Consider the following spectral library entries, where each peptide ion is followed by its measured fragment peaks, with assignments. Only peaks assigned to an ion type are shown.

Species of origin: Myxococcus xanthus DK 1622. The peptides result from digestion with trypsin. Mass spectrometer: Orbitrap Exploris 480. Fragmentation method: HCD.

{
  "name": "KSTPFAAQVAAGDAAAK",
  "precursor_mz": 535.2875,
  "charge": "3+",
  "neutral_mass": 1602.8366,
  "msms": [[289.184,917,"y3"],[315.129,901,"internal AAGD"],[316.674,1370,"b6++"],[352.193,2376,"b7++"],[360.224,1550,"y4"],[387.215,545,"y9++"],[416.223,1002,"b8++"],[442.235,1071,"y10-H2O++"],[465.757,687,"b9++"],[515.264,788,"internal PFAAQ"],[532.273,4615,"y6"],[561.302,1145,"b5"],[603.310,7412,"y7"],[614.330,950,"b6-H2O"],[632.340,4482,"b6"],[674.347,9999,"y8"],[703.381,3421,"b7"],[773.415,3580,"y9"],[813.431,645,"b8-H2O"],[831.436,6583,"b8"],[901.469,638,"y10"],[930.503,1276,"b9"],[955.490,936,"y11-NH3"]]
}
Assignment confidence: near certain